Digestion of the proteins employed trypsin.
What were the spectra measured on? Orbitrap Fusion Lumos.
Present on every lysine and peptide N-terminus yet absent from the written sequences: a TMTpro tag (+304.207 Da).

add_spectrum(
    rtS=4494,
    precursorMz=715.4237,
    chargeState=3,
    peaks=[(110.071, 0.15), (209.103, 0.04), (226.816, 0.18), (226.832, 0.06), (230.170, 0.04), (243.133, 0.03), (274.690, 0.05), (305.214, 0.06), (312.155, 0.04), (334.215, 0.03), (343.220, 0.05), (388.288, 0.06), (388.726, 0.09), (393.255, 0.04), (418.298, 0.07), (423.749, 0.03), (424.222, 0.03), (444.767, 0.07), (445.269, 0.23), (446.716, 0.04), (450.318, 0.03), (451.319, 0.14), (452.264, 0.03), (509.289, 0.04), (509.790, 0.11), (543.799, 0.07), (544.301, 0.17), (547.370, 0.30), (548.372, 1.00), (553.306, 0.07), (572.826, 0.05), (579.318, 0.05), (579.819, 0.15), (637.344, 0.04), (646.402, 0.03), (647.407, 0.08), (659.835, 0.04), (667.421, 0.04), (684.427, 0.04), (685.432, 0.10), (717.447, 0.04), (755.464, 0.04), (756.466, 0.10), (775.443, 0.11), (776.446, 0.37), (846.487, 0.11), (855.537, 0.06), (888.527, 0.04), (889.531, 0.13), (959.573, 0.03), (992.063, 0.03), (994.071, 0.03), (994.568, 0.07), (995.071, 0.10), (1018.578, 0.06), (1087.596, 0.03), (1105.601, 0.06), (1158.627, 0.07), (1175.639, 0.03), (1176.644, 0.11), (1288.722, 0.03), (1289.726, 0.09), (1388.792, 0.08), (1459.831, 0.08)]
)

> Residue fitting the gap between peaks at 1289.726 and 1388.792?
The observed gap, 99.066, agrees with the residue mass of valine (V), 99.068.

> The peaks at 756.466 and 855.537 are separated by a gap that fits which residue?
The two peaks differ by 99.071; this matches valine (V), residue mass 99.068.

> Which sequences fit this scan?
LGTAEIESALVAHPK [secure, 99%]

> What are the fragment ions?
110.071: immonium H | 209.103: internal AH | 243.133: internal EI | 274.690: y2++ | 305.214: cleaved tag | 343.220: y3++ | 418.298: b1 | 451.319: y1 | 548.372: y2 | 647.407: b4 | 667.421: y3-H2O | 685.432: y3 | 756.466: y4 | 776.446: b5 | 855.537: y5 | 889.531: b6 | 1018.578: b7 | 1087.596: b8-H2O | 1105.601: b8 | 1158.627: b9-H2O | 1176.644: b9 | 1289.726: b10 | 1388.792: b11 | 1459.831: b12

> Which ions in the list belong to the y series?
y1, y2, y3, y4 and y5.

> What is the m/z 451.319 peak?
At m/z 451.319 the ion is y1, which denotes the last residue (K), charge 1+.